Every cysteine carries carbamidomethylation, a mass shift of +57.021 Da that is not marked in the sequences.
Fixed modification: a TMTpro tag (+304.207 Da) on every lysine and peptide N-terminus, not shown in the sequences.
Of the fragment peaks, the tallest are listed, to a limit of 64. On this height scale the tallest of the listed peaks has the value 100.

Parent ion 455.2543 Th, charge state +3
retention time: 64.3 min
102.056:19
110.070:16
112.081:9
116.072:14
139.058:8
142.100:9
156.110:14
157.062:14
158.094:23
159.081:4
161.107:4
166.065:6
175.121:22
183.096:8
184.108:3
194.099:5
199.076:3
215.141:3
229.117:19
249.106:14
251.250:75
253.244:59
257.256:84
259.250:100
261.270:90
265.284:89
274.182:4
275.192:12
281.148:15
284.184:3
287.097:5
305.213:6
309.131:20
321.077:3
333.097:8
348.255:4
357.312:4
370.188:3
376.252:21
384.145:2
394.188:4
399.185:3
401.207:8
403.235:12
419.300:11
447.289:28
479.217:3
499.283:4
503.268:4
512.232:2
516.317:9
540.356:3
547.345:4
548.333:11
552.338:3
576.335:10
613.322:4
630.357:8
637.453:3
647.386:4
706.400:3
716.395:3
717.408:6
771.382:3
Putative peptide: AAEASNLEVR
Chance of being right: 0.99
Close rivals: none found
Elemental formula: C51[13C]7H99N15[15N]2O20
Calculated monoisotopic mass: 1362.7428 Da
Precursor mass error: -1.3 ppm
Explained intensity: 20%
Order taken from the database: A4-S5
Fragment assignments: {"102.06": "immonium E", "158.09": "y1-NH3", "175.12": "y1", "274.18": "y2", "305.21": "intact tag", "348.26": "a1", "376.25": "b1", "403.24": "y3", "419.30": "a2", "447.29": "b2", "499.28": "y4-NH3", "516.32": "y4", "548.33": "a3", "576.34": "b3", "613.32": "y5-NH3", "630.36": "y5", "716.40": "b5-H2O"}

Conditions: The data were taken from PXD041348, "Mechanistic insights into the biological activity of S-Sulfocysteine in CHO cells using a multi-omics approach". Sample source (organism): Cricetulus griseus. Experimental condition: run type: fraction series; strain: CHO-K1 GS; material: cells; extract: tryptic peptides, high pH reversed-phase fraction; fraction: fraction 1. Proteins were proteolysed with trypsin. The measurements were made on timsTOF Pro.